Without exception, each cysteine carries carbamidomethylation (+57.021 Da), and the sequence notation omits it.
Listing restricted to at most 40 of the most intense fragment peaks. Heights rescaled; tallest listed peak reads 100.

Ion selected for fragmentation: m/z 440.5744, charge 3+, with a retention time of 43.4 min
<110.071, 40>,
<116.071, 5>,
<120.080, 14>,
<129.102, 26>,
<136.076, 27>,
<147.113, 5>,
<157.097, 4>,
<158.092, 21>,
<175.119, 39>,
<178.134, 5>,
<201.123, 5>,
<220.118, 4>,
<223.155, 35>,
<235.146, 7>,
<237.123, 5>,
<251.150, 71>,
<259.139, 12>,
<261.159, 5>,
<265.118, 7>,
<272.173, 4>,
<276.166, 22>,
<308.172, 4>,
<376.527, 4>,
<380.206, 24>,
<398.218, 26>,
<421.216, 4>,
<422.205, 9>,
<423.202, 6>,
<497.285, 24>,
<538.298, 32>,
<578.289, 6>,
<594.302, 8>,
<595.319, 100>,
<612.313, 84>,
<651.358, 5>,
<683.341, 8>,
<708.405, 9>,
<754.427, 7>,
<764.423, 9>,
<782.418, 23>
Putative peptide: HLFVDLGVYTR
Probability correct: 99%
Mods: none | Formula: C62H94N16O16 | Calculated monoisotopic mass: 1318.7034 Da | Explained intensity: 92% | Bonds covered: 9 of 10
Interpreted peaks: {"595.32": "y5+", "612.31": "b5+", "251.15": "b2+", "110.07": "imm H", "175.12": "y1+", "223.16": "a2+", "538.30": "y4+", "136.08": "imm Y", "398.22": "b3+", "129.10": "int GV-CO", "380.21": "b3-H2O+", "497.29": "b4+", "782.42": "b7+", "276.17": "y2+", "158.09": "y1-NH3+", "120.08": "imm F", "259.14": "y2-NH3+", "708.41": "y6+", "422.21": "y3-NH3+", "594.30": "b5-H2O+", "754.43": "a7+", "265.12": "int YT", "578.29": "y5-NH3+", "261.16": "int LF", "237.12": "int YT-CO", "157.10": "int GV", "220.12": "y3++", "421.22": "y3-H2O+", "308.17": "y8+++"}

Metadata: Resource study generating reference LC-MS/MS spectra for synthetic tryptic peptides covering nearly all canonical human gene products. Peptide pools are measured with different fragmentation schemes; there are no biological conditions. Experimental condition: run type: standard. Peptide fragmentation: HCD. These are synthetic peptides, not a digest.